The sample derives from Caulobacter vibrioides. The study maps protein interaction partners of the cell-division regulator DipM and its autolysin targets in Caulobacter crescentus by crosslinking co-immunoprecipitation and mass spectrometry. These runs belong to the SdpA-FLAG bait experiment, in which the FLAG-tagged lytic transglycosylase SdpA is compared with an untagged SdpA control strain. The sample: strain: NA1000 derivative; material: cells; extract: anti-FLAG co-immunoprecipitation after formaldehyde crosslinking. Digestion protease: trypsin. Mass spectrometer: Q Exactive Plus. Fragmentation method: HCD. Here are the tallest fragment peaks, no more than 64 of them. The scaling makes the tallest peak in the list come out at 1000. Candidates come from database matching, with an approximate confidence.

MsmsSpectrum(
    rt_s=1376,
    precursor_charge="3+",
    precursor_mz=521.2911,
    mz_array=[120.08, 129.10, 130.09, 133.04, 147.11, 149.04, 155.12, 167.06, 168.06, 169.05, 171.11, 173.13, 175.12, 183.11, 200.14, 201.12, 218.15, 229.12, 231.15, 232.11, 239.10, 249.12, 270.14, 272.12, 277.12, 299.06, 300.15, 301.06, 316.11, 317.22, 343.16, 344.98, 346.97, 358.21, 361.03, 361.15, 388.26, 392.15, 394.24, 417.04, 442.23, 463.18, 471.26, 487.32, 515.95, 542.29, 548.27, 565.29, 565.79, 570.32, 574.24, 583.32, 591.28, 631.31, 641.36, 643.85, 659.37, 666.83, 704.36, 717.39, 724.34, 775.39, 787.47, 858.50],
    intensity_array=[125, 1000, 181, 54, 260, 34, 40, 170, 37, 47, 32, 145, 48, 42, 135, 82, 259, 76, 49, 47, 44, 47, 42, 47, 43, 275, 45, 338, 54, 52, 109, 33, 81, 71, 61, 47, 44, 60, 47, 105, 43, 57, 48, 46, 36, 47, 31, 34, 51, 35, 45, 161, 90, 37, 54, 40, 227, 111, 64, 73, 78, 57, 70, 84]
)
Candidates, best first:
- KFEDAIAKGDVAVAK | 99%
Formula: C70H116N18O22 | Precursor mass error: +0.2 ppm | Bonds covered: 11 of 14 | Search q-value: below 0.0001 | Taxon: Caulobacter vibrioides | Residues whose order the peaks leave open: E3-A5, G9-D10
Ion assignments: y1 147.11, y2 218.15, y3 317.22, y4 388.26, y5 487.32, y7 659.37, y8 787.47, y8++ 394.24, y9 858.50, y13++ 643.85, y14++ 717.39, b5 591.28, b6 704.36, b7 775.39, y1-H2O 129.10, y1-NH3 130.09, y2-H2O 200.14, y2-NH3 201.12, y7-H2O 641.36, y12-H2O++ 570.32, internal GDV 272.12, internal DAI 300.15, internal EDA 316.11, internal GDVA 343.16, internal FED 392.15, internal FEDA 463.18, immonium F 120.08